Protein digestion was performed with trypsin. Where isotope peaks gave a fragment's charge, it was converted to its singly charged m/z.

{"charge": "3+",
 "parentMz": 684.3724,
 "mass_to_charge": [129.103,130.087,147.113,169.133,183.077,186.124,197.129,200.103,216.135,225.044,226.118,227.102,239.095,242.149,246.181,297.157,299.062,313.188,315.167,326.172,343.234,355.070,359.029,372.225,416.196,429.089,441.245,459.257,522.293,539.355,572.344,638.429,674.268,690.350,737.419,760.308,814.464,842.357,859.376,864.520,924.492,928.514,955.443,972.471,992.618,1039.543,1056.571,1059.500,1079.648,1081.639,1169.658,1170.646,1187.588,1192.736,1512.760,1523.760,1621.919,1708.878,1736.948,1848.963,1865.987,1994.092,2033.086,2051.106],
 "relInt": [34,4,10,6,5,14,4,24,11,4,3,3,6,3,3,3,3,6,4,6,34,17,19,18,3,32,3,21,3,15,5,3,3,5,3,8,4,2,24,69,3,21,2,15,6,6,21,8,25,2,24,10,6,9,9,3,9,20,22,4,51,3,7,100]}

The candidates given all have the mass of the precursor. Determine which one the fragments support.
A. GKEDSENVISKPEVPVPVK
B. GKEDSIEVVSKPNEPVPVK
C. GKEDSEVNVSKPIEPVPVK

A, GKEDSENVISKPEVPVPVK. The b and y ions that match come to 22 for A, 12 for B and 14 for C.

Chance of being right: 0.99
Peak labels:
2051.106  precursor
864.520  y8
1865.987  y17
129.103  y1-H2O
343.234  y3
1079.648  y10
859.376  b8
1736.948  y16
1708.878  b16
539.355  y5
972.471  b9
186.124  b2
216.135  internal SK
147.113  y1
1512.760  b14
1192.736  y11
1621.919  y15
1059.500  b10
760.308  b7
326.172  internal PEV
1187.588  b11
992.618  y9
169.133  internal VP-CO
313.188  internal SKP
197.129  internal VP
1848.963  y17-NH3
130.087  y1-NH3
315.167  b3
522.293  internal PEVPV
1994.092  y18
227.102  internal PE
638.429  y6
246.181  y2
924.492  y17-H2O++
297.157  b3-H2O
842.357  b8-NH3
955.443  b9-NH3